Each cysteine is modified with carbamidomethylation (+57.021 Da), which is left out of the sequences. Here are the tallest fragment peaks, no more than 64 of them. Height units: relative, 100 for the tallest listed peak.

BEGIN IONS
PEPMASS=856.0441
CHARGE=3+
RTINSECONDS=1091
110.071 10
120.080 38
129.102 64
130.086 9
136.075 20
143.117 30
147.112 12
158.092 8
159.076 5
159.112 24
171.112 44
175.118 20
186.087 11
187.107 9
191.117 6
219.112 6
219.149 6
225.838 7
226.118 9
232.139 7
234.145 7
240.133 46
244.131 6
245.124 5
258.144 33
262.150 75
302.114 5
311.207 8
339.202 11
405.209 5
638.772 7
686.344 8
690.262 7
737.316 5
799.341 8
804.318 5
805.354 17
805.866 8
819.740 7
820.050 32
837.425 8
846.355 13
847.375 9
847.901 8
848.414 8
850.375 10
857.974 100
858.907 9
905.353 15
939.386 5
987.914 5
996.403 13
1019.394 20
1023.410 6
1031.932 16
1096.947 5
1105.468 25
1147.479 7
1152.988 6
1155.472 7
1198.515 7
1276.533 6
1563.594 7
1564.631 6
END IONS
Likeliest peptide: VASVFANADKGDDEKNTD[Dehydrated]NSEDSR, about even, 50% or VASVFANADKGDDEKNTDNSED[Dehydrated]SR, less likely, 15% or VASVFANADKGDDEKNTDNS[Dehydrated]EDSR, less likely, 10% or VASVFANADKGDDEKNT[Dehydrated]DNSEDSR, less likely, 10% or something unlisted, less likely, 15%
Localization is not certain.
Protein match: Protein polybromo-1 (PBRM1, Q86U86); Protein's organism: Homo sapiens
Fragment annotation (top candidate):
- immonium F, 120.080
- a2, 143.117
- y1-NH3, 158.092
- int AS, 159.076
- int SV-CO, 159.112
- b2, 171.112
- y1, 175.118
- int AN, 186.087
- int SV, 187.107
- int FA-CO, 191.117
- int FA, 219.112
- b3-H2O, 240.133
- y2-NH3, 245.124
- b3, 258.144
- y2, 262.150
- b4-H2O, 339.202
- int ASVF, 405.209
- y11++, 638.772
- y6-NH3, 690.262
- y22+++, 799.341
- y7, 804.318
- y15++, 846.355
- precursor-NH3+++, 850.375
- y8, 905.353
- y17++, 939.386
- y18++, 996.403
- y9, 1019.394
- y19-NH3++, 1023.410
- y19++, 1031.932
- y20-NH3++, 1096.947
- y20++, 1105.468
- y10, 1147.479
- b22++, 1152.988
- y22++, 1198.515
- y11, 1276.533
- y14, 1563.594

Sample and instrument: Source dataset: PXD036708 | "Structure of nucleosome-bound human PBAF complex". Species: Homo sapiens. Enzyme: trypsin. The instrument was Q Exactive, and the fragmentation method was HCD.